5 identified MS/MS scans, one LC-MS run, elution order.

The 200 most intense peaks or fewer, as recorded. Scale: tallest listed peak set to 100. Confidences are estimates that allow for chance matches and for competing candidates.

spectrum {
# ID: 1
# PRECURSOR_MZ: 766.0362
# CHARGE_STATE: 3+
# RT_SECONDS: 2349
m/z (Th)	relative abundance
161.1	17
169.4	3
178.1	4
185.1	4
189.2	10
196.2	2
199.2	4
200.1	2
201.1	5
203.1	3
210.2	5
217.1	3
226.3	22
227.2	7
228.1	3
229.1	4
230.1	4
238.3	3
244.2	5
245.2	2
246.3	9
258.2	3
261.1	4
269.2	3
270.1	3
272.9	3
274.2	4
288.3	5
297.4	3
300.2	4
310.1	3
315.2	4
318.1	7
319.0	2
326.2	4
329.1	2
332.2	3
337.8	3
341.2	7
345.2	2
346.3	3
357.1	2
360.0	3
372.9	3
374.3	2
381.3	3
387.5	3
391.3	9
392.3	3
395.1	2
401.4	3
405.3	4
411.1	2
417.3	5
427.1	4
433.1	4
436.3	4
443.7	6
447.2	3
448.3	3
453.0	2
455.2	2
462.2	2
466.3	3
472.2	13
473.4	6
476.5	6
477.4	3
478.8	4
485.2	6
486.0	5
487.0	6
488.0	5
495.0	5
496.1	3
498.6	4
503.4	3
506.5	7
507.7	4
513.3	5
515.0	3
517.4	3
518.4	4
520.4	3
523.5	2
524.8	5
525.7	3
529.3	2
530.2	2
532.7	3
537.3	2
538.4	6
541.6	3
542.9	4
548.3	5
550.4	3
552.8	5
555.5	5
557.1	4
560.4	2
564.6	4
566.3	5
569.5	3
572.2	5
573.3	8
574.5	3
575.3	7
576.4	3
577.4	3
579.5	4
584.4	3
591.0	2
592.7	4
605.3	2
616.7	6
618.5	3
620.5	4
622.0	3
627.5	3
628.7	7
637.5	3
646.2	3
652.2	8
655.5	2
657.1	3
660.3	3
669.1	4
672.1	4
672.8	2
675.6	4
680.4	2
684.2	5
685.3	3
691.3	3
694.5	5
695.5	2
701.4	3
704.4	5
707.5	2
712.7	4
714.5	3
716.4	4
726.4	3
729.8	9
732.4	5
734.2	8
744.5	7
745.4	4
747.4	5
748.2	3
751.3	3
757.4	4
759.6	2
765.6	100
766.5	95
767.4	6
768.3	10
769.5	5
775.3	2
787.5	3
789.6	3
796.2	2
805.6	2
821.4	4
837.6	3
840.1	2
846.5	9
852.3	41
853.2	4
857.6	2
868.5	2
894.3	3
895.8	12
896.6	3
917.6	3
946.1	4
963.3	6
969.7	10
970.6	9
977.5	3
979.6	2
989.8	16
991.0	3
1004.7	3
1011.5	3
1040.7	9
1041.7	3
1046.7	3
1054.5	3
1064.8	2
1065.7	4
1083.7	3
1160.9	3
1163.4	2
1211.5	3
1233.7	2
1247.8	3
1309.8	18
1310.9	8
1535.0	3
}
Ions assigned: 246.3 [y2]; 472.2 [y4]; 744.5 [y7]; 969.7 [y9]; 1040.7 [y10]; 1309.8 [y13]; 1535.0 [y15]; 768.3 [y15++]; 852.3 [y17++]; 895.8 [y18++]; 946.1 [y19++]; 989.8 [y20++]; 189.2 [b2]; 405.3 [b4]; 506.5 [b5]; 1083.7 [b11]; 628.7 [b13++]; 712.7 [b15++]; 300.2 [b3-H2O]; 575.3 [b6-H2O]; 161.1 [a2]; 576.4 [b6-H2O 13C]; 1041.7 [y10 13C]; 1310.9 [y13 13C]
Best match: GMESTSPAPKPGDAPQSNAPEVK with an M+1 precursor
Estimated confidence: almost certain, 99%
Theoretical neutral mass: 2294.0849 Da
Backbone bonds with an ion: 14 of 22
Protein match: AlgP-related protein (DR_1480, Q9RUB1)

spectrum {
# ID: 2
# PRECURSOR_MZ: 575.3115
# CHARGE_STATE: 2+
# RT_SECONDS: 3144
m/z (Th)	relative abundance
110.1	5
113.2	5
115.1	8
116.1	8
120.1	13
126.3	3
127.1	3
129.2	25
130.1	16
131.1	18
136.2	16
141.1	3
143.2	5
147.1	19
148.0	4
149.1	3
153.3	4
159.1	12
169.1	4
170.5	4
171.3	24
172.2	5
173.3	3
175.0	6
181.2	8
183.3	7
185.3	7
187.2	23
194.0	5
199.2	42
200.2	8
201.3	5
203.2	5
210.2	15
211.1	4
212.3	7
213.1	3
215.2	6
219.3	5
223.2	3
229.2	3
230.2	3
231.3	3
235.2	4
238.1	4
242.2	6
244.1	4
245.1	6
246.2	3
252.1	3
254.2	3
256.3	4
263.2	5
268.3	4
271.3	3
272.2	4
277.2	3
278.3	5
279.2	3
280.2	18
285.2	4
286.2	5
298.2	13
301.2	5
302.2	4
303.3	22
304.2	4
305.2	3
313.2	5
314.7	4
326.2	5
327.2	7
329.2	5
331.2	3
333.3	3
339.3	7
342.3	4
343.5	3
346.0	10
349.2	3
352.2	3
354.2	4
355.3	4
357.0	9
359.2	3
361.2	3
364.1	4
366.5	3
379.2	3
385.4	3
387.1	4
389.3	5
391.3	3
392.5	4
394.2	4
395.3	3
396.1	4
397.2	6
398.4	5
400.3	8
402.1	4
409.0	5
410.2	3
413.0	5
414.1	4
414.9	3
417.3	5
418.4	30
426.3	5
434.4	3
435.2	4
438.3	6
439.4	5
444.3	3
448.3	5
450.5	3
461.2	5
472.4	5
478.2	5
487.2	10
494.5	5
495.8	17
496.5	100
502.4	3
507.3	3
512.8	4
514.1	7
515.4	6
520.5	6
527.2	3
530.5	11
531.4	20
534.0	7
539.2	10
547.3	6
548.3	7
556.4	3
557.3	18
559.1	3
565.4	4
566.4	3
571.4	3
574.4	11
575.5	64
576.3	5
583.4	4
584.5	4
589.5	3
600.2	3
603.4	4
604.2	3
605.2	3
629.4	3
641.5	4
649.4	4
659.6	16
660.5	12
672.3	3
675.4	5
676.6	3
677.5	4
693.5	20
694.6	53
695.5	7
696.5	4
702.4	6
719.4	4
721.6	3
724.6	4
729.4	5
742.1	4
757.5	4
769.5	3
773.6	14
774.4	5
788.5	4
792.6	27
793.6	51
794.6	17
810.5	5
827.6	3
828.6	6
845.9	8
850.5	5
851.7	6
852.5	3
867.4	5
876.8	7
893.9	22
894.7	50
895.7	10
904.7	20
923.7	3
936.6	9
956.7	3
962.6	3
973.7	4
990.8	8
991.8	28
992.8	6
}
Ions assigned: 147.1 [y1]; 303.3 [y3]; 418.4 [y4]; 531.4 [y5]; 694.6 [y6]; 793.6 [y7]; 894.7 [y8]; 991.8 [y9]; 496.5 [y9++]; 159.1 [b2]; 256.3 [b3]; 904.7 [b9]; 400.3 [y4-H2O]; 131.1 [a2]; 136.2 [imm Y]; 695.5 [y6 13C]; 794.6 [y7 13C]; 895.7 [y8 13C]; 992.8 [y9 13C]
Best match: GTPTVYLN(deam)GVK
Estimated confidence: almost certain, 99%
Theoretical neutral mass: 1148.6077 Da
Backbone bonds with an ion: 9 of 10
Protein match: Thioredoxin-like fold domain-containing protein (DR_2019, Q9RSV3)

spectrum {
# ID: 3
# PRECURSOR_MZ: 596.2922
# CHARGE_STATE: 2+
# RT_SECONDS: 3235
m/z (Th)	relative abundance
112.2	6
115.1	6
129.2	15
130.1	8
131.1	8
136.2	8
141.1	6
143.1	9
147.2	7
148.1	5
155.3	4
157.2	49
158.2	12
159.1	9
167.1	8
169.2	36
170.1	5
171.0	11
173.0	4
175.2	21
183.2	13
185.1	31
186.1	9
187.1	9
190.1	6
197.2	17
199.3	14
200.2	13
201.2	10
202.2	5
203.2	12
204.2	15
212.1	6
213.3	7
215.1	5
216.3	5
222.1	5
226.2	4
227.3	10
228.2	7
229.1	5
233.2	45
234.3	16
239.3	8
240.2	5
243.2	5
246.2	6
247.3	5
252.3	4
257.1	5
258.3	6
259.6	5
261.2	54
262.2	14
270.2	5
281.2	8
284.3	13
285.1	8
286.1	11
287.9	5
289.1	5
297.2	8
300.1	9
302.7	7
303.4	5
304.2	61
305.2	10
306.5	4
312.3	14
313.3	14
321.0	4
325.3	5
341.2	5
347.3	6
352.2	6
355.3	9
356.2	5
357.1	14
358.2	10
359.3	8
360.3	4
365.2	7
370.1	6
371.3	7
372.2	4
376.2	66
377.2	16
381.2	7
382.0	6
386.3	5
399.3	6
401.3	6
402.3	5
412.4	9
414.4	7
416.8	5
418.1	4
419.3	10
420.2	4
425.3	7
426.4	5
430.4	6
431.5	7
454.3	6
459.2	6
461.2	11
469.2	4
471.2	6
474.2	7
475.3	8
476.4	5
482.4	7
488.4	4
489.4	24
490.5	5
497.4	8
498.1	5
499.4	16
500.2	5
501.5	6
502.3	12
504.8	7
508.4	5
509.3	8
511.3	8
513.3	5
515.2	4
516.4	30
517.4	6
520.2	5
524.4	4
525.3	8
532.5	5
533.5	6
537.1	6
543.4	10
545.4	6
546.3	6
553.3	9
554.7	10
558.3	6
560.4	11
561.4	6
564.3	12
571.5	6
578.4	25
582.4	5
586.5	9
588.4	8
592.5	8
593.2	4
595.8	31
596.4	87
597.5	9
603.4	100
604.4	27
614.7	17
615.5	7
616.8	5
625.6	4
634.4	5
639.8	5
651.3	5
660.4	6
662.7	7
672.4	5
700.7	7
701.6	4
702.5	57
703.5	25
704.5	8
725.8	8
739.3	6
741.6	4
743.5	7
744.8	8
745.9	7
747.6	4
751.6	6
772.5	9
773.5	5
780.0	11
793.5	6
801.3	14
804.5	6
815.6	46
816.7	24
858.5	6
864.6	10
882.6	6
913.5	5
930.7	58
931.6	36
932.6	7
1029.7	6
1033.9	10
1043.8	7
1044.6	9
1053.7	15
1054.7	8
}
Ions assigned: 175.2 [y1]; 304.2 [y2]; 419.3 [y3]; 516.4 [y4]; 603.4 [y5]; 702.5 [y6]; 815.6 [y7]; 930.7 [y8]; 261.2 [b2]; 376.2 [b3]; 489.4 [b4]; 588.4 [b5]; 772.5 [b7]; 157.2 [y1-H2O]; 401.3 [y3-H2O]; 913.5 [y8-NH3]; 233.2 [a2]; 377.2 [b3 13C]; 490.5 [b4 13C]; 517.4 [y4 13C]; 604.4 [y5 13C]; 703.5 [y6 13C]; 773.5 [b7 13C]; 816.7 [y7 13C]; 931.6 [y8 13C]
Best match: M(ox)LDLVSPDER with an M+1 precursor
Estimated confidence: almost certain, 99%
Theoretical neutral mass: 1189.5649 Da
Backbone bonds with an ion: 8 of 9
Protein match: glutaryl-CoA dehydrogenase (ETF) (DR_A0337, Q9RYH6)

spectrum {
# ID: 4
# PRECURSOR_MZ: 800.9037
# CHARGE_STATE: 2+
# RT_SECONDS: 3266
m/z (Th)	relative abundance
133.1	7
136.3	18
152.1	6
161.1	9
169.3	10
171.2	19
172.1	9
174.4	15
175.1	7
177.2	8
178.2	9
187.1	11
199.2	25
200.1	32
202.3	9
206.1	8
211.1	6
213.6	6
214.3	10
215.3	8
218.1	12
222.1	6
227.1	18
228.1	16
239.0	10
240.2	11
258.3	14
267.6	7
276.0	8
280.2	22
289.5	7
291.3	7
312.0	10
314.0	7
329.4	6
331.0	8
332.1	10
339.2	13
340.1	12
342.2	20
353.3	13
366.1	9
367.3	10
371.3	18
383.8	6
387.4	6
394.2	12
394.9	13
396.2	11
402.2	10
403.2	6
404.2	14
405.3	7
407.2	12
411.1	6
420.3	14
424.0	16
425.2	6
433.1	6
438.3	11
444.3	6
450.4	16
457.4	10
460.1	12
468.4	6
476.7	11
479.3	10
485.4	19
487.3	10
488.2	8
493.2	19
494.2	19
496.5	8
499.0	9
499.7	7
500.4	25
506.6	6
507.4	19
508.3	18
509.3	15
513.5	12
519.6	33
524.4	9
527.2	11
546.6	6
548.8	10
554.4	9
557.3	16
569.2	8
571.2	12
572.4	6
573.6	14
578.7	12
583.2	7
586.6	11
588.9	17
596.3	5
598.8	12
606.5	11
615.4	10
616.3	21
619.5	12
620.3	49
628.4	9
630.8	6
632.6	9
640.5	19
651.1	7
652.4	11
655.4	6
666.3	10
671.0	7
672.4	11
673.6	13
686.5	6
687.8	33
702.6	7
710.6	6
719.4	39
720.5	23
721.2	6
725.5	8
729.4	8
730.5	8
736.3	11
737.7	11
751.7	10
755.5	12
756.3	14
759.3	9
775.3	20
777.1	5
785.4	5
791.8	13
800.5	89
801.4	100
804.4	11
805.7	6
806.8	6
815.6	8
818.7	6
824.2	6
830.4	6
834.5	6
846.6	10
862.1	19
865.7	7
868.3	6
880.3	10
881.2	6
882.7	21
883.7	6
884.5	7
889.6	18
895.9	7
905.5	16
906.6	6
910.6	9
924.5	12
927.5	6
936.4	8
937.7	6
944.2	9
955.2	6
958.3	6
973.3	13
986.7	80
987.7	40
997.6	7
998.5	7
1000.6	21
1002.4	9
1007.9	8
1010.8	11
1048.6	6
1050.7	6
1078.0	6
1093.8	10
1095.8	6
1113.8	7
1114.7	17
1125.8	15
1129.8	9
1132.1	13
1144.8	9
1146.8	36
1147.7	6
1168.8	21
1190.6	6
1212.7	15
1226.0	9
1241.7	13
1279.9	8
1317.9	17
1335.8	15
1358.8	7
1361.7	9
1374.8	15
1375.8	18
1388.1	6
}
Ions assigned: 519.6 [y5]; 620.3 [y6]; 719.4 [y7]; 889.6 [y9]; 986.7 [y10]; 1146.8 [y11]; 1317.9 [y13]; 1374.8 [y14]; 687.8 [y14++]; 615.4 [b6]; 882.7 [b9]; 329.4 [y3-H2O]; 387.4 [y4-NH3]; 199.2 [a2]; 720.5 [y7 13C]; 883.7 [b9 13C]; 987.7 [y10 13C]; 1147.7 [y11 13C]
Best match: LIGGNC(cam)PGLVTN(deam)GEAK
Estimated confidence: almost certain, 98%
Theoretical neutral mass: 1599.7927 Da
Backbone bonds with an ion: 8 of 15
Protein match: Succinate--CoA ligase [ADP-forming] subunit alpha (sucD, Q9RUY2)

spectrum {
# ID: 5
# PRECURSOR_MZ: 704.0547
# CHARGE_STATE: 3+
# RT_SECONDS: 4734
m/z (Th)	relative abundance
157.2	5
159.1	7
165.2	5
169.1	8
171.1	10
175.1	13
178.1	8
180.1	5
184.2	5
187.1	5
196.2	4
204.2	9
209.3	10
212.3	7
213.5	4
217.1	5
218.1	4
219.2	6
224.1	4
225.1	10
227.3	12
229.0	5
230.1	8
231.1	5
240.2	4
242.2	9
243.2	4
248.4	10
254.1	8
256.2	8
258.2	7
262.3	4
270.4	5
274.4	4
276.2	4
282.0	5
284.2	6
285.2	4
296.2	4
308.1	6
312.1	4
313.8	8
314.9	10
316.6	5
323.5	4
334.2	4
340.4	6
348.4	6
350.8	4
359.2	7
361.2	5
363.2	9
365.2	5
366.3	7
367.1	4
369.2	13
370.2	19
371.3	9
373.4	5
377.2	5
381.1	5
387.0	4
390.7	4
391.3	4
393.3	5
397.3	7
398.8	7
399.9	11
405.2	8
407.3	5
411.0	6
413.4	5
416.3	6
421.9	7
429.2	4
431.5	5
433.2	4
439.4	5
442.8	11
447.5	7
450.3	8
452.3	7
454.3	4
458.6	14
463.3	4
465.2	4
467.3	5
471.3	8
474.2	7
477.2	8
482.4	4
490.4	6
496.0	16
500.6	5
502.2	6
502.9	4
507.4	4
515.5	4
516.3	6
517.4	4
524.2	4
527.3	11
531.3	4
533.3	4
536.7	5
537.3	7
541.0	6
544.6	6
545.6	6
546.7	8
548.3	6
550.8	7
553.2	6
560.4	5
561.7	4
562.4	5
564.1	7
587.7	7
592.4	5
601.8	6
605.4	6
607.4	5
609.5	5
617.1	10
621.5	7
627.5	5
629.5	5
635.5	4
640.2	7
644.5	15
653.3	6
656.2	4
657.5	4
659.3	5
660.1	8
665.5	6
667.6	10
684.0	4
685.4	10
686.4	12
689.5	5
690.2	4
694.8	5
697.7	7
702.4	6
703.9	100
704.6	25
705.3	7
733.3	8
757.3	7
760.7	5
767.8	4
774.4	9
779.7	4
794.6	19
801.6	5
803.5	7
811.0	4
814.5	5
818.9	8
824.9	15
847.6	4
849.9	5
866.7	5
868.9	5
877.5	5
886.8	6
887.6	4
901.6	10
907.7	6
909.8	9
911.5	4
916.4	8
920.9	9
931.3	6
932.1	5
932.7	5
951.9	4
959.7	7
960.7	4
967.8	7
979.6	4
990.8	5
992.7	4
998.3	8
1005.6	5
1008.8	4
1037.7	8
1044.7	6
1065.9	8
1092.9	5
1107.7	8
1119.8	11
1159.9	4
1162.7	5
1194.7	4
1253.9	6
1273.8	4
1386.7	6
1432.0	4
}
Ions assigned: 377.2 [y3]; 907.7 [y8]; 1044.7 [y9]; 665.5 [y12++]; 1386.7 [y13]; 920.9 [y18++]; 184.2 [b3++]; 533.3 [b11++]; 601.8 [b12++]; 242.2 [a2]
Best match: LRPGSVLGEGVHIGNFVETK with an M+1 precursor
Estimated confidence: almost certain, 98%
Theoretical neutral mass: 2108.1378 Da
Backbone bonds with an ion: 7 of 19
Protein match: Bifunctional protein GlmU (glmU, Q9RW61)

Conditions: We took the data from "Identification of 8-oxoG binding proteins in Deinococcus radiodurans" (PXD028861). In terms of species, the sample is from Deinococcus radiodurans R1 = ATCC 13939 = DSM 20539. Lysates were pulled down with biotinylated 8-oxoG or unmodified 24-mer RNA on streptavidin beads and eluted with high salt. The eluate was run briefly into SDS-PAGE and digested with trypsin in-gel. LC-MS/MS on Orbitrap, with Sequest HT spectral counting. Recorded for this sample: strain: R1 (ATCC 13939); material: whole-cell lysate; genotype: wild type; treatment: 8-oxoG-modified RNA bait; medium: TGY; time: harvested at OD600 0.8; extract: RNA affinity pull-down eluate. Digestion was done with trypsin. Peptides were fragmented with HCD. Fragment m/z values are accurate only to about 0.5.